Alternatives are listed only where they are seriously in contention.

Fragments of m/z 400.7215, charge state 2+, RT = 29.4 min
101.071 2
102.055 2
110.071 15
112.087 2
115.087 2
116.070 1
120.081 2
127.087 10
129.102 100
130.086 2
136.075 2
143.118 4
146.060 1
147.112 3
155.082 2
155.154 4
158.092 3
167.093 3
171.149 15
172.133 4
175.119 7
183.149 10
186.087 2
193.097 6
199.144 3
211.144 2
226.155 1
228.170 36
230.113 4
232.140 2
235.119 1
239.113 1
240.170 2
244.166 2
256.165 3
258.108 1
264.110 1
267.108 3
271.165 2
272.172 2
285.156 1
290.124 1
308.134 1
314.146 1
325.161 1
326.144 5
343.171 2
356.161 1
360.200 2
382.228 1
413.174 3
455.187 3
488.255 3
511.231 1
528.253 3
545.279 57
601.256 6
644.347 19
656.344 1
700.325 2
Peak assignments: 175.119: y1 | 232.140: y2 | 360.200: y3 | 488.255: y4 | 545.279: y5 | 644.347: y6 | 256.165: b2 | 158.092: y1-NH3 | 343.171: y3-NH3 | 528.253: y5-NH3 | 129.102: a1 | 228.170: a2 | 186.087: int(GQ) | 285.156: int(VGQ) | 314.146: int(GQQ) | 101.071: imm(Q) | 112.087: imm(R-NH3)
Interpretation: (+57.02)-VVGQQGR (good)
Modified residues: carbamidomethylation on the N-terminus
Cleavages seen: 6 of 6
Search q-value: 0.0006
Taxon: Homo sapiens
Observed mass: 799.428 Da
Residues the ladder does not order: none

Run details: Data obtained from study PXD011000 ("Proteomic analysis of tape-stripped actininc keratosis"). The sample was prepared from Homo sapiens. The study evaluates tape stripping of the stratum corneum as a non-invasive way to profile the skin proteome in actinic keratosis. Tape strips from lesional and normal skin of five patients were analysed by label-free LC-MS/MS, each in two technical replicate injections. Tape-stripped stratum corneum; RapiGest extraction with sonication and heating, TCEP reduction, iodoacetamide alkylation, trypsin digestion, Oasis HLB desalting; label-free LC-MS/MS on Q Exactive. Experimental condition: material: skin stratum corneum (tape strip); clinical group: normal skin. The proteins were cleaved with trypsin. MS instrument: Q Exactive | fragmentation: HCD.